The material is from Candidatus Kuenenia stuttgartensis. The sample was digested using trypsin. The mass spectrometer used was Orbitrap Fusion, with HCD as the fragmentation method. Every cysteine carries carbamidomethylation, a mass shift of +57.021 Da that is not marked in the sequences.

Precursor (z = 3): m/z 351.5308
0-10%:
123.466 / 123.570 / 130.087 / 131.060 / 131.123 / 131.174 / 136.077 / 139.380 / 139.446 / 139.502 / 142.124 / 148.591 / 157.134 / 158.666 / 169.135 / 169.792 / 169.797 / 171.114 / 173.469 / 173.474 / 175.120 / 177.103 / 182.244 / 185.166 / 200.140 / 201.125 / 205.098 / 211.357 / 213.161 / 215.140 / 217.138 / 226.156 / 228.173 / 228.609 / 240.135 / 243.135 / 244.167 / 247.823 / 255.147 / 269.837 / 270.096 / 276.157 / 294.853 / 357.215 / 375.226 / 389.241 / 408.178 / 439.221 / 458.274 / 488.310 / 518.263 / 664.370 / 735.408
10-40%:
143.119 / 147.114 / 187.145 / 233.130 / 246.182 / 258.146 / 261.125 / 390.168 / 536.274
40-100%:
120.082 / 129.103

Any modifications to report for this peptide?
No modification to report.

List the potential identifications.
FGIAKPYEK - almost certain

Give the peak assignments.
120.082  immonium F
129.103  y1-H2O
130.087  y1-NH3
136.077  immonium Y
143.119  internal GI-CO
147.114  y1
171.114  internal GI
177.103  a2
200.140  internal AK
205.098  b2
226.156  internal KP
233.130  internal PY-CO
258.146  y2-H2O
261.125  internal PY
276.157  y2
390.168  internal PYE
439.221  y3
518.263  y4-H2O
536.274  y4
664.370  y5
735.408  y6

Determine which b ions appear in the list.
b2.

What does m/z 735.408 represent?
The ion y6 gives the peak at m/z 735.408; it corresponds to the last 6 residues (AKPYEK), charge 1+.

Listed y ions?
y1, y2, y3, y4, y5 and y6.

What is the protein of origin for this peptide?
Cytochrome c551 peroxidase (yhjA, Q1PZY5, Kuenenia stuttgartiensis), residues 243 to 251.